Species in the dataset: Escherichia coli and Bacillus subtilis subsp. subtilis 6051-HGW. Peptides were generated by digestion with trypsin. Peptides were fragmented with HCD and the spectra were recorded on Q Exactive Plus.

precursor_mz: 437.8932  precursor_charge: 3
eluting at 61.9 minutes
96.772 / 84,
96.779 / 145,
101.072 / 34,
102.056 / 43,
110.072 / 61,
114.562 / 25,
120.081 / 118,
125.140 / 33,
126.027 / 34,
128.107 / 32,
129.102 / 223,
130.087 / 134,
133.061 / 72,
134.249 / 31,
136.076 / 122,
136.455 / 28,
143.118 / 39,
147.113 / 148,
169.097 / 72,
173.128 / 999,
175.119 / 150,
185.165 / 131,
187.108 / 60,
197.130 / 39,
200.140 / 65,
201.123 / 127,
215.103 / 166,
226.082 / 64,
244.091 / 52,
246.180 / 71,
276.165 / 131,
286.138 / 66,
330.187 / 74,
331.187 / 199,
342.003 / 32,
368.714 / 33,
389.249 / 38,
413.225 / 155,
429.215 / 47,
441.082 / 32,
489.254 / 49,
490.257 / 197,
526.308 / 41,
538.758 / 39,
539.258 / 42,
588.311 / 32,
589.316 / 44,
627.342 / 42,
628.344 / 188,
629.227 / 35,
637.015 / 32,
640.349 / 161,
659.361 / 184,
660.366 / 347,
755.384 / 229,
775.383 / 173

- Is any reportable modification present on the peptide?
  The answer is no.

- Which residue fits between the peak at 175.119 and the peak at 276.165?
  Delta = 101.046; match: threonine (T) (residue mass 101.048).

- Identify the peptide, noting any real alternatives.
  1) SIENLDNLHTR, probability 0.99

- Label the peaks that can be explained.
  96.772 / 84 [none],
96.779 / 145 [none],
101.072 / 34 [none],
102.056 / 43 [immonium E],
110.072 / 61 [immonium H],
114.562 / 25 [none],
120.081 / 118 [none],
125.140 / 33 [none],
126.027 / 34 [none],
128.107 / 32 [none],
129.102 / 223 [none],
130.087 / 134 [none],
133.061 / 72 [none],
134.249 / 31 [none],
136.076 / 122 [none],
136.455 / 28 [none],
143.118 / 39 [none],
147.113 / 148 [none],
169.097 / 72 [none],
173.128 / 999 [a2+],
175.119 / 150 [y1+],
185.165 / 131 [none],
187.108 / 60 [none],
197.130 / 39 [none],
200.140 / 65 [none],
201.123 / 127 [b2+],
215.103 / 166 [none],
226.082 / 64 [none],
244.091 / 52 [none],
246.180 / 71 [none],
276.165 / 131 [y2+],
286.138 / 66 [none],
330.187 / 74 [none],
331.187 / 199 [none],
342.003 / 32 [none],
368.714 / 33 [none],
389.249 / 38 [none],
413.225 / 155 [y3+],
429.215 / 47 [none],
441.082 / 32 [none],
489.254 / 49 [none],
490.257 / 197 [none],
526.308 / 41 [y4+],
538.758 / 39 [none],
539.258 / 42 [none],
588.311 / 32 [none],
589.316 / 44 [none],
627.342 / 42 [none],
628.344 / 188 [none],
629.227 / 35 [none],
637.015 / 32 [none],
640.349 / 161 [y5+],
659.361 / 184 [none],
660.366 / 347 [none],
755.384 / 229 [y6+],
775.383 / 173 [none]

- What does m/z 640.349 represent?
  Identity of m/z 640.349: y5+ - the last 5 residues (NLHTR), charge 1+.

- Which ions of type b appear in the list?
  b2.